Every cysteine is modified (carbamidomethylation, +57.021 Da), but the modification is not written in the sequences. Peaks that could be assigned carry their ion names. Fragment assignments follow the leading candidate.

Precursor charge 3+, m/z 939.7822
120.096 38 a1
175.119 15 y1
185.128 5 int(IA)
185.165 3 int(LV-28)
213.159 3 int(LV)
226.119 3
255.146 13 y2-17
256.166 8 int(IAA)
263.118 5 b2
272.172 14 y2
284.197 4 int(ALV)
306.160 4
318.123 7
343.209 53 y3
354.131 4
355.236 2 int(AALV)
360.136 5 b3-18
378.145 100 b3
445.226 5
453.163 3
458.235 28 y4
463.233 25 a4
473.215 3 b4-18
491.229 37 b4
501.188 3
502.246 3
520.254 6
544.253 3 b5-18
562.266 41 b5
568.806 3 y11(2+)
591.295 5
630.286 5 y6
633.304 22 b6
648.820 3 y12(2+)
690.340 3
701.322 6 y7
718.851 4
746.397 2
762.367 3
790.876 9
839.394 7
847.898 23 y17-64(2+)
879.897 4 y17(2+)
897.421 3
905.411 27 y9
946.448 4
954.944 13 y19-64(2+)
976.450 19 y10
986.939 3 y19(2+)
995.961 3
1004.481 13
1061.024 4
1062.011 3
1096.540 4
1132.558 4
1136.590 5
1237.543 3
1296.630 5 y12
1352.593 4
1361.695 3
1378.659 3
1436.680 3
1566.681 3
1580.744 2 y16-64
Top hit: [+32.0564]-DDDIAALVVDNGSGM[+15.9949]CK[+32.0564]AGFAGDDAPR - probable, 90%
Formula: C116H177[2H]8N33O44S2
Calculated mass: 2816.3197 Da
Explained intensity: 81%
Bonds covered: 17 of 26
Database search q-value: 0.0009
Organism: Mus musculus
Residues whose order the peaks leave open: D1-D2, L7-V8, V9-D10, N11-M15, G19-F20, G22-D23

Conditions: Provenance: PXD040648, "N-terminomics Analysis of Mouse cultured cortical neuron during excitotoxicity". Sample species: Mus musculus. The study asks which neuronal proteins are proteolytically processed during glutamate-induced excitotoxicity, using N-terminomics (TAILS) on cultured mouse cortical neurons. Untreated neurons and neurons treated with 100 µM glutamate, with or without 20 µM calpeptin, for 30 or 240 min were differentially dimethyl-labelled and combined 1:1, in three biological replicates. These runs appear to be fractions of a calpeptin plus glutamate, 240 min, replicate 3 mix. Recorded for this sample: strain: C57BL/6; material: primary cortical neurons (embryonic, 7 days in vitro); medium: neurobasal medium with B27; extract: N-terminal peptide enrichment (TAILS); fraction: fraction 1. Protease used: trypsin. Spectra were acquired by HCD fragmentation; the instrument was LTQ Orbitrap.